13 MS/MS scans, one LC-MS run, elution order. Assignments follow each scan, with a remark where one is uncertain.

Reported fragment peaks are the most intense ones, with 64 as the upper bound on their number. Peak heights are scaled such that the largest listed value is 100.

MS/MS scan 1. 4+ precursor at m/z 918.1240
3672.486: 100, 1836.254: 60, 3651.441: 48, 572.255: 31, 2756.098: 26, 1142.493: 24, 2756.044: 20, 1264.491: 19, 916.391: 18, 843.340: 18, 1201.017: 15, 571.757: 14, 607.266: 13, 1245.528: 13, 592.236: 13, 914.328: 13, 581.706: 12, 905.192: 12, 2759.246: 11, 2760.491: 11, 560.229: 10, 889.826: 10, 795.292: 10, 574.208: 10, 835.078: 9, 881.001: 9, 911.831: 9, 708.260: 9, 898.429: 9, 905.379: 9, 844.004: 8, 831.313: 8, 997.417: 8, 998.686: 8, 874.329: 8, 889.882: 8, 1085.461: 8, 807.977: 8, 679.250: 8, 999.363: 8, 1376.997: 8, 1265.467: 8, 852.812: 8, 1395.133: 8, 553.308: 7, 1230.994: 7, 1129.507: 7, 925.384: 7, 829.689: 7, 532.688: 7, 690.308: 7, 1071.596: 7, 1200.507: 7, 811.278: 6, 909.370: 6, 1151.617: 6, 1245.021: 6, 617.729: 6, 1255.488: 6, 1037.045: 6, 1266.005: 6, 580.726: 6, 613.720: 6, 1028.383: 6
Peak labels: 690.308 [y5]; 916.391 [y7 +PE]; 1142.493 [y9 +PE]; 571.757 [y9++]; 607.266 [y10++ +A]; 1200.507 [y22++]; 829.689 [y23+++ +S]; 679.250 [b12++]; 1264.491 [b24++]; 843.340 [b24+++]; 532.688 [b9-H2O++]; 1085.461 [b10-H3PO4]; 1255.488 [b24-H2O++]; 1201.017 [y22++ M+1]
Peptide call: QRSDDES[Phospho]PSTSSGSSDADQRDPAAPEPEEQEER (confidence 35%); alternatively QRS[Phospho]DDESPSTSSGSSDADQRDPAAPEPEEQEER (confidence 10%); alternatively QRSDDESPS[Phospho]TSSGSSDADQRDPAAPEPEEQEER (confidence 5%); alternatively another sequence or form (confidence 50%)
Positional isomers that this scan does not fully resolve.

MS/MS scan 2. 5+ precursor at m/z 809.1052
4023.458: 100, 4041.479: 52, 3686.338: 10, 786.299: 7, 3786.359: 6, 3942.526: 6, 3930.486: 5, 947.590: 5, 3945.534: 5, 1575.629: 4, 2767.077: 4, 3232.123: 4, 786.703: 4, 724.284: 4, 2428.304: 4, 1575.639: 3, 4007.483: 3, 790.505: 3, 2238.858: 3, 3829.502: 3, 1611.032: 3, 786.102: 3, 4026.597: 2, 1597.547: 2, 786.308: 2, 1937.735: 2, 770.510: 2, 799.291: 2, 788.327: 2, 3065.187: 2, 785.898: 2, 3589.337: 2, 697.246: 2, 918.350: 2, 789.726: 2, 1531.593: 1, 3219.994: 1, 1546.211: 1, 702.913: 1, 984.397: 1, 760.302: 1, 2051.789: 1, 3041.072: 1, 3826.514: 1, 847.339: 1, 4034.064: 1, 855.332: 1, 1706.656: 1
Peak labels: 760.302 [y6]; 847.339 [y7 +S]; 984.397 [y8 +H]; 724.284 [y12++]; 1575.629 [y13 +Q]; 788.327 [y13++]; 1706.656 [y14 +M]; 918.350 [y15++ +E]; 2051.789 [y17 +DT]; 3041.072 [b25-NH3]; 4041.479 [parent]
Peptide call: QKPES[Phospho]DDDS[Phospho]DRENKGEDTEMQNDSFHSDSHMDR (confidence 70%); alternatively QKPES[Phospho]DDDSDRENKGEDT[Phospho]EMQNDSFHSDSHMDR (confidence 15%); alternatively QKPESDDDS[Phospho]DRENKGEDT[Phospho]EMQNDSFHSDSHMDR (confidence 5%)
Positional isomers that this scan does not fully resolve.

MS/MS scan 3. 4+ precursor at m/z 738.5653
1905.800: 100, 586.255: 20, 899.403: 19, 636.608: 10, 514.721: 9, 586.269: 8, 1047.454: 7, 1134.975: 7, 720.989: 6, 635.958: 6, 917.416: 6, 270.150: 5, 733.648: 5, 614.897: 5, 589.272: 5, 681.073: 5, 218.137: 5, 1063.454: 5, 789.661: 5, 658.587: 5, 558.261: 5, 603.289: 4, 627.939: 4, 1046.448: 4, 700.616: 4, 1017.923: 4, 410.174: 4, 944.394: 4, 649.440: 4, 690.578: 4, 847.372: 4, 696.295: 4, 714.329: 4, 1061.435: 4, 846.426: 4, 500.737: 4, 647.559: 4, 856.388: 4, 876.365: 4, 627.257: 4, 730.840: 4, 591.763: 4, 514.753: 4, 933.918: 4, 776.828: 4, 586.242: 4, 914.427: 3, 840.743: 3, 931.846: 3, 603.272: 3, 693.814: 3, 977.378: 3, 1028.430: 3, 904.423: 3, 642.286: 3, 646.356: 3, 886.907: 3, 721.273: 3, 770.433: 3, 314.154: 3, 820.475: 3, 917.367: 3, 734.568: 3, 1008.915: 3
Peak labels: 876.365 [y15++]; 1905.800 [y17 +PG]; 1017.923 [y18++ +E]; 1061.435 [y19++ +S]; 1134.975 [y20++ +F]; 586.255 [b6]; 917.416 [b9 +PFS]; 1046.448 [b10 +E]; 904.423 [y17-H3PO4++]; 944.394 [y17-H2O++]; 1008.915 [y18-H2O++]; 899.403 [b9-H2O]; 1028.430 [b10-H2O]; 514.721 [b10-H2O++]; 591.763 [b12-H2O++]; 642.286 [b13-H3PO4++]; 558.261 [a6]
Peptide call: RGEGDAPFSEPGT[Phospho]TSTQRPSS[Phospho]PETATK (confidence 20%); alternatively RGEGDAPFSEPGTTSTQRPS[Phospho]S[Phospho]PETATK (confidence 10%); alternatively RGEGDAPFSEPGTTSTQRPSS[Phospho]PET[Phospho]ATK (confidence 10%); alternatively RGEGDAPFSEPGTTSTQRPSS[Phospho]PETAT[Phospho]K (confidence 10%); alternatively another sequence or form (confidence 50%)
Positional isomers that this scan does not fully resolve.

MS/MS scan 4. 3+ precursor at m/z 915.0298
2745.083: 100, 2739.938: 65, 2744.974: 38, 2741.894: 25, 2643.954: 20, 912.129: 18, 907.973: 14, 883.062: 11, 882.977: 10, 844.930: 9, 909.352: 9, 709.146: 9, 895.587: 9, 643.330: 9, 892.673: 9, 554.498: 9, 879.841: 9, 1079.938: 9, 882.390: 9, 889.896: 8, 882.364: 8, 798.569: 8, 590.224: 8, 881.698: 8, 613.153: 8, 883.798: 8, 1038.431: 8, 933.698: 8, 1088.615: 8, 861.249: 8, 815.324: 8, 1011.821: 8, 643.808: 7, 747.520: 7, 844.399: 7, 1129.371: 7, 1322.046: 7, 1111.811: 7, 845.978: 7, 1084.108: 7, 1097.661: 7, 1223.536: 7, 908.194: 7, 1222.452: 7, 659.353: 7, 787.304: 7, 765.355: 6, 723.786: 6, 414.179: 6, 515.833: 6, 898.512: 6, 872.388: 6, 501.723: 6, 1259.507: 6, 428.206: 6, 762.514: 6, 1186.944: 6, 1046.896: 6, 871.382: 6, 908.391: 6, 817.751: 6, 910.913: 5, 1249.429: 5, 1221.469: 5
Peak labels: 871.382 [y7]; 1221.469 [y21++]; 643.330 [b7]; 1079.938 [y18-H3PO4++]; 643.808 [b13-H3PO4++]; 882.364 [parent-H3PO4+++]; 909.352 [parent-NH3+++]; 872.388 [y7 M+1]
Peptide call: GLMAGGRPEGQYS[Phospho]EDEDTDTDEYK (confidence 50%); alternatively GLMAGGRPEGQY[Phospho]SEDEDTDTDEYK (confidence 5%); alternatively another sequence or form (confidence 45%)
Positional isomers that this scan does not fully resolve.

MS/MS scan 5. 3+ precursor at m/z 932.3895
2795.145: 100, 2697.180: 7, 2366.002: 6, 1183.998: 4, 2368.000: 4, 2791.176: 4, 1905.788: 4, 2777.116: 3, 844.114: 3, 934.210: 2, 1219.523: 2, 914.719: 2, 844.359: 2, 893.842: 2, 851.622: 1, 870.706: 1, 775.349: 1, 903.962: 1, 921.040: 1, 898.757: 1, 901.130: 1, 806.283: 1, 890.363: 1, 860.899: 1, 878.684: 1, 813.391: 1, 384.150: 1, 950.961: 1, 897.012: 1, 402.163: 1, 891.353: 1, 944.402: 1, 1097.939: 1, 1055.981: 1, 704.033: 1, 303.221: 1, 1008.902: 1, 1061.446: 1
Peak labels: no ion series assigned
Peptide call: no confident match

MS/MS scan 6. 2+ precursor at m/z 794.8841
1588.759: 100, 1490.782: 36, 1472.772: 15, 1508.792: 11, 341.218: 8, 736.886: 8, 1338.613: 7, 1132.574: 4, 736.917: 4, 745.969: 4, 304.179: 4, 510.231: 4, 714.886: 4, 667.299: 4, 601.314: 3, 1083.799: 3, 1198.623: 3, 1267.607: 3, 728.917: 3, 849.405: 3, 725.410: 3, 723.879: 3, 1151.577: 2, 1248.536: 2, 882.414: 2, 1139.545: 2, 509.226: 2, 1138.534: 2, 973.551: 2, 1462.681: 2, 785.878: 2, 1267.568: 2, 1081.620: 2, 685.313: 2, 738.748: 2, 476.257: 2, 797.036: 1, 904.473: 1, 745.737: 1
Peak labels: 341.218 [y3 +PPK]; 1138.534 [y10]; 1267.568 [y11 +E]; 1338.613 [y12 +A]; 667.299 [b6]; 1248.536 [b11]; 304.179 [b3-H2O]; 849.405 [b8-H2O]; 785.878 [parent-H2O++]; 1588.759 [parent]; 1139.545 [y10 M+1]
Peptide call: HLAESESLLTS[Phospho]PPK (confidence 45%); alternatively HLAESES[Phospho]LLTSPPK (confidence 35%); alternatively HLAESESLLT[Phospho]SPPK (confidence 10%)
Positional isomers that this scan does not fully resolve.

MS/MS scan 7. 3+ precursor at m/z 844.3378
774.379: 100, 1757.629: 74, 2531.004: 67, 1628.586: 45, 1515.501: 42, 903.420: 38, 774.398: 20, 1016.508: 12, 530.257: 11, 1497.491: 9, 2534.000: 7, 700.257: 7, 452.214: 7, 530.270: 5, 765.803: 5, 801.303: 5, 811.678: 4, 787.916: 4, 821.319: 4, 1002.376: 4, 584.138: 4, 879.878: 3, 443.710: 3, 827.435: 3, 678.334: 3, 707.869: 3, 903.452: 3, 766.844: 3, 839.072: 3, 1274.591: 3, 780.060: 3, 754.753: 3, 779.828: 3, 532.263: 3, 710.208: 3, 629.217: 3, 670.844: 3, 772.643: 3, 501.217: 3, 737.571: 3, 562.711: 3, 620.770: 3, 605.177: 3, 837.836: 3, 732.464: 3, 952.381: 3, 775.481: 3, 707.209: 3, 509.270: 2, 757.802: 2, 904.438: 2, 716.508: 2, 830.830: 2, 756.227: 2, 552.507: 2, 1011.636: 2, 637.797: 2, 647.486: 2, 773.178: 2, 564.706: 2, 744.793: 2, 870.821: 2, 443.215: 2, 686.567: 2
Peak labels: 530.257 [y4]; 774.379 [y6 +PF]; 903.420 [y7 +E]; 452.214 [y7++]; 1016.508 [y8 +I]; 1274.591 [y10 +EE]; 637.797 [y10++]; 766.844 [y12++ +EE]; 629.217 [b10++]; 1515.501 [b12 +EE]; 1628.586 [b13 +I]; 1757.629 [b14 +E]; 1497.491 [b12-H2O]; 765.803 [b13-H3PO4++]; 811.678 [parent-H3PO4+++]; 2531.004 [parent]; 501.217 [internal EEEI]
Peptide call: EKEDNS[Phospho]SEEEEEIEPFPEER (confidence 55%); alternatively EKEDNSS[Phospho]EEEEEIEPFPEER (confidence 35%)
Positional isomers that this scan does not fully resolve.

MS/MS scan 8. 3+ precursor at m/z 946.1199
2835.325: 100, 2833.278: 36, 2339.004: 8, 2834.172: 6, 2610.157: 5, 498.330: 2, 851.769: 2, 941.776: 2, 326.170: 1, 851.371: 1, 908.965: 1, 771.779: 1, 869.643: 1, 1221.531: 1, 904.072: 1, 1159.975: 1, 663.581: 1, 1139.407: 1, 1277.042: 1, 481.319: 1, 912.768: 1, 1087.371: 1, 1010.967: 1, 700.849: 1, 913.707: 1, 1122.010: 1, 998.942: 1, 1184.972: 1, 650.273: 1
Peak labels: 2339.004 [y22]; 2610.157 [y25 +GLT]; 498.330 [b5]
Peptide call: LLGLTPPEGGAGDRSEEEASS[Phospho]TEKPTK (confidence 15%); alternatively LLGLTPPEGGAGDRSEEEAS[Phospho]STEKPTK (confidence 15%); alternatively LLGLTPPEGGAGDRSEEEASSTEKPT[Phospho]K (confidence 10%); alternatively LLGLTPPEGGAGDRSEEEASST[Phospho]EKPTK (confidence 10%); alternatively another sequence or form (confidence 50%)
Positional isomers that this scan does not fully resolve.

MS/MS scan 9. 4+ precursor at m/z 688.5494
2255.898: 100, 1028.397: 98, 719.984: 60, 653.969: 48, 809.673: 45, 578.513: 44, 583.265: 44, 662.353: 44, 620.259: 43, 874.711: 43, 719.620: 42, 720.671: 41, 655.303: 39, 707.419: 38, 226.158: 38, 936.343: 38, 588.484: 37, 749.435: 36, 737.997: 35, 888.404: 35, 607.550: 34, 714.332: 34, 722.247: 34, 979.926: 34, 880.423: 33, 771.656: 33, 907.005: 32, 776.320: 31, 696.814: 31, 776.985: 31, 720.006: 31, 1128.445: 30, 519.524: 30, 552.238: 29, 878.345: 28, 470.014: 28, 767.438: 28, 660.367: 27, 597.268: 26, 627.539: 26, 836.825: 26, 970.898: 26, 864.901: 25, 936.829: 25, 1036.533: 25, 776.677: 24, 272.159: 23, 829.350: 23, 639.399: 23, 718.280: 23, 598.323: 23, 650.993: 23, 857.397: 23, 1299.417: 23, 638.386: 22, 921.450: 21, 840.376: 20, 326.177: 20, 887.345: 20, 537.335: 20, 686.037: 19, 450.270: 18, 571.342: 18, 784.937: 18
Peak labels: 1299.417 [y10]; 936.343 [y15++]; 1028.397 [y17++ +AL]; 2255.898 [y19 +TV]; 1128.445 [y19++]; 776.320 [y20+++ +A]; 874.711 [y23+++ +PVV]; 326.177 [b3 +EPV]; 767.438 [b8]; 836.825 [y14-H3PO4++]; 887.345 [y15-H3PO4++]; 660.367 [b13-H2O++]; 272.159 [internal VAT]
Peptide call: EPVVATVALTEARDS[Phospho]DS[Phospho]SDTDEKR (confidence 25%); alternatively EPVVATVALTEARDSDS[Phospho]S[Phospho]DTDEKR (confidence 25%); alternatively EPVVATVALTEARDS[Phospho]DSS[Phospho]DTDEKR (confidence 10%); alternatively EPVVATVALTEARDSDS[Phospho]SDT[Phospho]DEKR (confidence 10%); alternatively another sequence or form (confidence 30%)
Positional isomers that this scan does not fully resolve.

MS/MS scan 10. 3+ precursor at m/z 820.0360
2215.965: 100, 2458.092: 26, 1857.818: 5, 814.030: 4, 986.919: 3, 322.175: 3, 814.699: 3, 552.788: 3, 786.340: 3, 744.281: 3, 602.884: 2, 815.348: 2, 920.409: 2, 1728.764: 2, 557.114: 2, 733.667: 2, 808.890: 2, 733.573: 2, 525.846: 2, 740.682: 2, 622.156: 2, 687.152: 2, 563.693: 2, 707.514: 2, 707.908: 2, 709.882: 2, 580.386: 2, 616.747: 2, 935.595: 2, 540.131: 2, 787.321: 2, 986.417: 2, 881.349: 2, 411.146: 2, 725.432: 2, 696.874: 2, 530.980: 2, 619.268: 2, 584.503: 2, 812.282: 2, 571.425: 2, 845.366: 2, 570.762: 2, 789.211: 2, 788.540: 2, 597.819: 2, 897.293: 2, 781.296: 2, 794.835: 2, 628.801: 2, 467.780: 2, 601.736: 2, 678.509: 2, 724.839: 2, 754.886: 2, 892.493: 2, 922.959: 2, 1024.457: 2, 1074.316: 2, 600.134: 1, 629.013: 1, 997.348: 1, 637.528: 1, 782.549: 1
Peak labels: 1728.764 [y16]; 1857.818 [y17 +E]; 986.417 [y18++ +N]; 2215.965 [y20 +PF]; 845.366 [b7]; 920.409 [y17-H2O++]; 322.175 [b3-H2O]; 814.030 [parent-H2O+++]; 2458.092 [parent]; 986.919 [y18++ M+1]
Peptide call: EIPFNEDPNPNTHSSGPST[Phospho]PLK (confidence 25%); alternatively EIPFNEDPNPNTHSSGPS[Phospho]TPLK (confidence 15%); alternatively EIPFNEDPNPNTHSS[Phospho]GPSTPLK (confidence 10%); alternatively EIPFNEDPNPNTHS[Phospho]SGPSTPLK (confidence 5%); alternatively another sequence or form (confidence 45%)
Positional isomers that this scan does not fully resolve.

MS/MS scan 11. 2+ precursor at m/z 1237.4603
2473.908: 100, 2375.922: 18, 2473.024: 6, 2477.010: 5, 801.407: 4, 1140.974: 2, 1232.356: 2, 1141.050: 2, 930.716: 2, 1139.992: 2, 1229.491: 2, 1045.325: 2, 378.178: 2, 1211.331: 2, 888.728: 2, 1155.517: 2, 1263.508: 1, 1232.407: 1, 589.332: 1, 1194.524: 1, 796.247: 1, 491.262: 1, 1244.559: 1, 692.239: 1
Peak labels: 589.332 [y5]; 801.407 [y7 +PD]; 692.239 [b5]; 1232.356 [b9]; 2473.908 [parent]
Peptide call: [Gln->pyro-Glu]-QHY[Phospho]LSS[Phospho]EDEPDDNPDVLDSR (confidence 40%); alternatively [Gln->pyro-Glu]-QHYLS[Phospho]S[Phospho]EDEPDDNPDVLDSR (confidence 20%); alternatively another sequence or form (confidence 40%)
Positional isomers that this scan does not fully resolve.

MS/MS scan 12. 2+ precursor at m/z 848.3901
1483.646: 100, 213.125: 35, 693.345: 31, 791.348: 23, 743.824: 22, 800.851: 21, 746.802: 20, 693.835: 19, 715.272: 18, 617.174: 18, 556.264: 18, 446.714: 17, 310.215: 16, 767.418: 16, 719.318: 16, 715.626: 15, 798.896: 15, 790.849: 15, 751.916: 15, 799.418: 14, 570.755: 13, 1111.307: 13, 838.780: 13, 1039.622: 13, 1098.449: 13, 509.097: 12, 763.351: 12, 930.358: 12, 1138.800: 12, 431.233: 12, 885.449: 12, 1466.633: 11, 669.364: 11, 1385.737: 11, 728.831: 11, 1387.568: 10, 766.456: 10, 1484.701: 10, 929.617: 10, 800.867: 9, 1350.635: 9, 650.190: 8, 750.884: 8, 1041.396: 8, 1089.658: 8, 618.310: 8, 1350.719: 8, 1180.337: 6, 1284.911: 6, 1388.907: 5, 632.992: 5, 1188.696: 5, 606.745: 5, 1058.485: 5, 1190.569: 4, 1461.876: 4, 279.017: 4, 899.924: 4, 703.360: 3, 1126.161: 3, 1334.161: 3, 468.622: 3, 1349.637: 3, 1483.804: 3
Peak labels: 213.125 [y2 +PP]; 669.364 [y6]; 1349.637 [y11]; 791.348 [y13++ +MT]; 763.351 [b6]; 930.358 [b7 +S[Phospho]]; 1483.646 [b12]; 790.849 [b13++ +P]; 1466.633 [b12-NH3]; 693.345 [b12-H3PO4++]
Peptide call: NMTPYRS[Phospho]PPPYVPP (confidence 80%); alternatively NMTPY[Phospho]RSPPPYVPP (confidence 15%)
Positional isomers that this scan does not fully resolve.

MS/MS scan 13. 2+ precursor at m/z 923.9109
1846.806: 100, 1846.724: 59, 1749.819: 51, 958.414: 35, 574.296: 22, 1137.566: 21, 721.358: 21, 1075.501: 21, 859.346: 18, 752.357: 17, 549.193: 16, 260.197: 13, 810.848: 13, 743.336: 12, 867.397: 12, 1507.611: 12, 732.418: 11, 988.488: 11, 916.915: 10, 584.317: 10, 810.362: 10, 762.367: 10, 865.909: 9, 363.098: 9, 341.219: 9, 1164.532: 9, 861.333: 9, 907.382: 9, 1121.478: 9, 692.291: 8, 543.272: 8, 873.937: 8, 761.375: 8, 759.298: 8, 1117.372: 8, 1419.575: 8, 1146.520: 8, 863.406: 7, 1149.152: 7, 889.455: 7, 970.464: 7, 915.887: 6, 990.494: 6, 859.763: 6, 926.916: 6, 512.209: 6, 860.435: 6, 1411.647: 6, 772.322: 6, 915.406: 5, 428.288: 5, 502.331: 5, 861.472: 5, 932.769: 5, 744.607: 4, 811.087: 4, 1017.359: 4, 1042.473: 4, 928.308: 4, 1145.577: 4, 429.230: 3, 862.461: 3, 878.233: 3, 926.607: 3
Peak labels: 772.322 [y6]; 859.346 [y7 +S]; 958.414 [y8 +V]; 1419.575 [y12]; 810.362 [y14++ +LS]; 341.219 [b3 +NLL]; 543.272 [b5 +SD]; 988.488 [b9]; 1075.501 [b10 +S]; 761.375 [y7-H3PO4]; 860.435 [y8-H3PO4]; 970.464 [b9-H2O]; 915.406 [parent-NH3++]
Peptide call: NLLSDC[Carbamidomethyl]SVVSTS[Phospho]LEDK (confidence 55%); alternatively NLLSDC[Carbamidomethyl]SVVST[Phospho]SLEDK (confidence 25%); alternatively NLLSDC[Carbamidomethyl]SVVS[Phospho]TSLEDK (confidence 5%)
Positional isomers that this scan does not fully resolve.

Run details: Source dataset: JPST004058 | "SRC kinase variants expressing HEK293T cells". The sample was sourced from Homo sapiens. Digestion: trypsin.